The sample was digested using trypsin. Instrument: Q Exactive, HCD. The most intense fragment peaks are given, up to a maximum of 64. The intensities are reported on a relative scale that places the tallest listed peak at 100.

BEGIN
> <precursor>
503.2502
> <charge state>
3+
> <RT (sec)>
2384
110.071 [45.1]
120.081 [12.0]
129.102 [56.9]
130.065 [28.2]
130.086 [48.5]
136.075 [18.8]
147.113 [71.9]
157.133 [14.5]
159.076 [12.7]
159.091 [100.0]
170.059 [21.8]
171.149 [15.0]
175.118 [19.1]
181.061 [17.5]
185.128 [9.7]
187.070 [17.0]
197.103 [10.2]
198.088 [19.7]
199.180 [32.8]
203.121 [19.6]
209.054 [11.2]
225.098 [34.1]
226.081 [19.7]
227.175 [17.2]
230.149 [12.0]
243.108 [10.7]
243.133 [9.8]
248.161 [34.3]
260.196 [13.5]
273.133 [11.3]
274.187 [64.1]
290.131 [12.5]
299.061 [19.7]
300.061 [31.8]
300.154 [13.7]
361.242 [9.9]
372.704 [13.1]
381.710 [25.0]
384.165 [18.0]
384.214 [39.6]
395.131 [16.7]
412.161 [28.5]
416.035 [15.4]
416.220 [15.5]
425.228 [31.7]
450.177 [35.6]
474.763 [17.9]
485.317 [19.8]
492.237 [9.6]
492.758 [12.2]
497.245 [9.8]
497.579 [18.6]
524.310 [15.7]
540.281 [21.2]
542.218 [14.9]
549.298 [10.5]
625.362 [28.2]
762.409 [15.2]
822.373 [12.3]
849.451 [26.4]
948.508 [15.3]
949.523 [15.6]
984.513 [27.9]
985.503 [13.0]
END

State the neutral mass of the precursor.
Multiplying (m/z − 1.00728) by 3 gives a neutral mass of 1506.729 Da.

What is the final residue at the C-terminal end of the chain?
Lysine (K).

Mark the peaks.
- y1 +K, 147.113
- y2 +T, 248.161
- y3 +L, 361.242
- y4 +Y, 524.310
- y5 +T, 625.362
- y6 +H, 762.409
- y6 2+, 381.710
- y7 +S, 849.451
- y7 2+, 425.228
- y8 +V, 948.508
- y8 2+, 474.763
- y9 2+ +M, 540.281
- b2 +QN, 243.108
- y1-H2O, 129.102
- y1-NH3, 130.086
- y2-H2O, 230.149
- y6-H2O 2+, 372.704
- y7-H2O 2+, 416.220
- b2-H2O, 225.098
- b2-NH3, 226.081
- b3-NH3, 412.161
- b4-H2O, 542.218
- precursor-H2O 3+, 497.245
- precursor-NH3 3+, 497.579
- H immonium, 110.071
- Y immonium, 136.075
- W immonium, 159.091

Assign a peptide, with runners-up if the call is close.
1. QNWMVSHTYLTK (confident, 99%)

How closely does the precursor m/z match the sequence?
The error is -0.1 ppm, given a calculated m/z of 503.2503.

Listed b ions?
b2.

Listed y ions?
y1, y2, y3, y4, y5, y6, y7, y8 and y9.

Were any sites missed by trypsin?
Missed cleavages: none.